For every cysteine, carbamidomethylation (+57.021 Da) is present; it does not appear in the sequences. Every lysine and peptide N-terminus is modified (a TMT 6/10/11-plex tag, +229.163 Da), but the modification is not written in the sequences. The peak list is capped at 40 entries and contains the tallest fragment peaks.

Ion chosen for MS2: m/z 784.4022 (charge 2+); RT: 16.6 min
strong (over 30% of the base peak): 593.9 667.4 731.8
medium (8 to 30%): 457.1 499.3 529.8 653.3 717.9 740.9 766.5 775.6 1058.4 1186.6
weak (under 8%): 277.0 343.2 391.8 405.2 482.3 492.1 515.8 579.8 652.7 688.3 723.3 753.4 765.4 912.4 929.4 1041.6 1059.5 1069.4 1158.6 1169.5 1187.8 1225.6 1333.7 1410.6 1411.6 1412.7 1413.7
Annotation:
| m/z | ion |
|---|---|
| 1069.4 | y9 |
| 1225.6 | y10 +R |
| 343.2 | b1 +I |
| 499.3 | b2 +R |
| 653.3 | b4 +PG |
| 391.8 | b5²⁺ +E |
| 929.4 | b6 +F |
| 1058.4 | b7 +E |
| 529.8 | b7²⁺ |
| 1186.6 | b8 +Q |
| 593.9 | b8²⁺ |
| 1333.7 | b9 +F |
| 667.4 | b9²⁺ |
| 731.8 | b10²⁺ +E |
| 492.1 | y4-H2O |
| 482.3 | b2-NH3 |
| 765.4 | b5-NH3 |
| 912.4 | b6-NH3 |
| 1041.6 | b7-NH3 |
| 1169.5 | b8-NH3 |
| 1158.6 | a8 |
| 775.6 | prec-H2O²⁺ |
| 1059.5 | b7 iso1 |
| 1187.8 | b8 iso1 |
Likeliest peptide: IRPGEFEQFES
Assignment confidence: 0.99
PTMs: only the fixed ones; Calculated mass: 1566.7881 Da; Explained intensity: 78%; Backbone bonds with an ion: 9 of 10; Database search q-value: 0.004; From protein: Band 4.1-like protein 3 (EPB41L3, Q9Y2J2); Location: 351-361

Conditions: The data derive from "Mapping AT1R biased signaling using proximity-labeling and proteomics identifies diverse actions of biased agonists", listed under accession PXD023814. The material is from Homo sapiens. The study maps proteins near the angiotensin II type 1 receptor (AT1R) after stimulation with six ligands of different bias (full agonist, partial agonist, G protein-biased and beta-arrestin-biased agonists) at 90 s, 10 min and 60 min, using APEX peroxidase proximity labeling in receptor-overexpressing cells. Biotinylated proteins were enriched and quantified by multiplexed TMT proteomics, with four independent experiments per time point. Experimental condition: material: cells (streptavidin-enriched proximity-labeled proteins); genotype: doxycycline-inducible AT1R-APEX overexpression; extract: biotin-streptavidin enrichment; method: TMT multiplexed labeling, Orbitrap. Digest: trypsin. Fragmentation method: CID. MS2 resolution: low (0.5 m/z tolerance).